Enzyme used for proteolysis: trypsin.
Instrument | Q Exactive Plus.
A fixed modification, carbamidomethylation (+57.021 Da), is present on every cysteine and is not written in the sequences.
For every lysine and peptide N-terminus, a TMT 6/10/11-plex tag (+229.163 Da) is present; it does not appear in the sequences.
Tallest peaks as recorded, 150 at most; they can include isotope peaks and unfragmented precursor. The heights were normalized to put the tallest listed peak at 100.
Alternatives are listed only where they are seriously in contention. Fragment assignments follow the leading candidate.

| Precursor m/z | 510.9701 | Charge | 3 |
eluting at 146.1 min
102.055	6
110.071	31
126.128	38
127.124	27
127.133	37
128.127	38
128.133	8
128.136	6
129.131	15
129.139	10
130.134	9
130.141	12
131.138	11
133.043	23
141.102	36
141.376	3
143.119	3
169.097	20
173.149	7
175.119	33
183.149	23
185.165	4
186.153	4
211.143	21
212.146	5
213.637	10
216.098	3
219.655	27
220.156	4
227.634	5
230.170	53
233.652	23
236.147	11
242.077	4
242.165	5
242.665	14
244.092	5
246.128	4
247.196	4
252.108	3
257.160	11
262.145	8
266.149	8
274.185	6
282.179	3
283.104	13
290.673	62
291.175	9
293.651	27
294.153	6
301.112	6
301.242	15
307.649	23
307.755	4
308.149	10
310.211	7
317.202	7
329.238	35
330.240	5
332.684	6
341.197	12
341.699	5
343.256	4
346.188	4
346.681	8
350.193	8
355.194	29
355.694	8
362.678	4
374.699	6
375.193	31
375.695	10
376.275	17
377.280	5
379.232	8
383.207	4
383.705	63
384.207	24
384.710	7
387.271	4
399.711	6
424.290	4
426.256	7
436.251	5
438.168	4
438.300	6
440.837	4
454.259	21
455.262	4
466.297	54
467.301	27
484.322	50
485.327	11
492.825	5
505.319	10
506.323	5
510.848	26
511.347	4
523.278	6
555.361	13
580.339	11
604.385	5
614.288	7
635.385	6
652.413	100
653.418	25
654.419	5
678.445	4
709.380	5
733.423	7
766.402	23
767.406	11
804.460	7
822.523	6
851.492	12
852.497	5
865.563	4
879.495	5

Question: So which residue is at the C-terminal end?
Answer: Arginine (R)

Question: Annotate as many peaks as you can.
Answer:
- y1, 175.119
- y2, 274.185
- y3, 387.271
- y4, 484.322
- y4^2, 242.665
- y5, 555.361
- y6, 652.413
- y8, 822.523
- b1, 329.238
- b2, 466.297
- b2^2, 233.652
- b3, 580.339
- b3^2, 290.673
- b4, 709.380
- b4^2, 355.194
- b5, 766.402
- b5^2, 383.705
- b6, 879.495
- y2-17, 257.160
- y6-17, 635.385
- b4-18^2, 346.188
- b4-17^2, 346.681
- b5-18^2, 374.699
- b5-17^2, 375.193
- a1, 301.242
- a2, 438.300
- a6, 851.492
- int(PA-28), 141.102
- int(PA), 169.097
- int(LP-28), 183.149
- int(LP), 211.143
- int(NE-28), 216.098
- int(NE), 244.092
- int(HN), 252.108
- int(PAP), 266.149
- int(LPA), 282.179
- int(NEG-18), 283.104
- int(NEG), 301.112
- int(PIV), 310.211
- int(LPAP), 379.232
- imm. E, 102.055
- imm. H, 110.071
- cleaved tag, 230.170
- tag reporter, 126.128
- tag reporter, 127.124
- tag reporter, 127.133
- tag reporter, 128.127
- tag reporter, 128.133
- tag reporter, 128.136
- tag reporter, 129.131
- tag reporter, 129.139
- tag reporter, 130.134
- tag reporter, 130.141
- tag reporter, 131.138
- int(LP)+i, 212.146
- b3^2+i, 291.175
- b1+i, 330.240
- b4^2+i, 355.694
- b5-17^2+i, 375.695
- b5^2+i, 384.207
- b5^2+2i, 384.710
- b2+i, 467.301
- y4+i, 485.327
- y6+i, 653.418
- y6+2i, 654.419
- b5+i, 767.406
- a6+i, 852.497

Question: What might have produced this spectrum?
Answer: VHNEGLPAPIVR
Confidence: 99%
Competing matches: none

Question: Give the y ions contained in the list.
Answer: y1, y2, y3, y4, y5, y6 and y8.

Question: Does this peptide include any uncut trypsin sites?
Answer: No missed cleavages.

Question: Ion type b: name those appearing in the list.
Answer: b1, b2, b3, b4, b5 and b6.

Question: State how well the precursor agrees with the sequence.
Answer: A theoretical m/z of 510.9700 puts the error at +0.2 ppm.